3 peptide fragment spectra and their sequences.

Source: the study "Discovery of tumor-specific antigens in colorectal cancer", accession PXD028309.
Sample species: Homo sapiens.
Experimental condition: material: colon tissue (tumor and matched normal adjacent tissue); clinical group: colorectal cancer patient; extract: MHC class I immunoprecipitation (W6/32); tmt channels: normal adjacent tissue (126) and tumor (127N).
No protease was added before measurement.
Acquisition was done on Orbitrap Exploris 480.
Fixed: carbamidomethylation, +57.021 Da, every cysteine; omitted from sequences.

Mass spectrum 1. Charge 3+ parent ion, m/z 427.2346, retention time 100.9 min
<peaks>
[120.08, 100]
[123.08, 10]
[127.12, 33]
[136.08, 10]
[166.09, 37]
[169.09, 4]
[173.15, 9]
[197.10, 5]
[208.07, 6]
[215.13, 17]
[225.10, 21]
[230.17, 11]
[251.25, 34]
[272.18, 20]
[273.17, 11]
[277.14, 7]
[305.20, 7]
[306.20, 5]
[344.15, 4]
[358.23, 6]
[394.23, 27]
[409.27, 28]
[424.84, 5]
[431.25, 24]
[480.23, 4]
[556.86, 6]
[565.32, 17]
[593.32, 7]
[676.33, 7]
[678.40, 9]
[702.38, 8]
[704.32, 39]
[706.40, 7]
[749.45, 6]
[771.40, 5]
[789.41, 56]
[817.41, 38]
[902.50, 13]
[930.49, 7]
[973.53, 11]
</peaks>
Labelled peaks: 166.09 y_1 +F; 225.10 b_2 +SH; 704.32 b_6; 817.41 b_7 +L; 930.49 b_8 +L; 344.15 b_3-18; 197.10 a_2; 676.33 a_6; 789.41 a_7; 902.50 a_8; 480.23 int(HREG); 120.08 imm F
Match: SHHREGLLAIF, probability 99%
Molecular formula: C58H90N18O15 | Theoretical neutral mass: 1278.6833 Da | Error: -1.0 ppm | Share of listed intensity explained: 49% | Stretches of unproven order: S1-H2, H3-G6, A9-I10

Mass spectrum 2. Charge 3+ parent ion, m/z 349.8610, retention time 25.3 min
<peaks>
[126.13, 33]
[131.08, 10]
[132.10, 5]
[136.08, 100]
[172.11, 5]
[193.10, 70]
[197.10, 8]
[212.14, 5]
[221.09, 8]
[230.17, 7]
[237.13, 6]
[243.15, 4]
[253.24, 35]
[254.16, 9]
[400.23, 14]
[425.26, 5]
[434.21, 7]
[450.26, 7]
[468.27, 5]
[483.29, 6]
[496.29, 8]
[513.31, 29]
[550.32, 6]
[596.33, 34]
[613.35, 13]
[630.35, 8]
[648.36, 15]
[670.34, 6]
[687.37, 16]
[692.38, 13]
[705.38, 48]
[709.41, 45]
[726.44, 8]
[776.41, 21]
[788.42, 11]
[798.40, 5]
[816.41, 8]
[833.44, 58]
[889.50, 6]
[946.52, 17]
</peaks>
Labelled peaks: 132.10 y_1 +I; 513.31 y_4 +PRQ; 726.44 y_6 +GR; 889.50 y_7 +Y; 946.52 y_8 +G; 788.42 b_7; 496.29 y_4-17; 709.41 y_6-17; 131.08 a_2; 434.21 int(GYGR); 136.08 imm Y
Match: TGYGRPRQI, probability 99%
Molecular formula: C45H74N16O13 | Theoretical neutral mass: 1046.5621 Da | Error: -0.9 ppm | Share of listed intensity explained: 34% | Protein: Transgelin (TAGLN, Q01995) | Taxon: Homo sapiens | Stretches of unproven order: G4-R5, P6-R7

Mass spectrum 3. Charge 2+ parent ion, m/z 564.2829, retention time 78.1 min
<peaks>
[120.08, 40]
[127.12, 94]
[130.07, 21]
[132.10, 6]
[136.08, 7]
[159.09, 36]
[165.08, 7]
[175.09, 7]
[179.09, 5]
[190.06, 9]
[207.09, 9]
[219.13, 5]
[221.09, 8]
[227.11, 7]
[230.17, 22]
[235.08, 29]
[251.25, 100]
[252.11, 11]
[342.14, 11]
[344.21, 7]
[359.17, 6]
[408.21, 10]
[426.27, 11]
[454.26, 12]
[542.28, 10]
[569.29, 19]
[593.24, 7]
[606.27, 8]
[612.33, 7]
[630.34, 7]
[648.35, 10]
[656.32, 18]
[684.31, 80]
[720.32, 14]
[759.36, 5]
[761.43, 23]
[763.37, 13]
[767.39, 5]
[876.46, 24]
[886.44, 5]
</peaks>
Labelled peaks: 132.10 y_1 +L; 219.13 y_2 +S; 761.43 y_6; 876.46 y_7 +D; 252.11 b_2 +NH; 235.08 b_2-17; 593.24 b_5-17; 159.09 imm W
Match: NHDSRLWSL, probability 98%
Molecular formula: C49H74N16O15 | Theoretical neutral mass: 1126.5520 Da | Error: -0.6 ppm | Share of listed intensity explained: 19% | Protein: Periplakin (PPL, O60437) | Taxon: Homo sapiens | Stretches of unproven order: N1-H2, S4-W7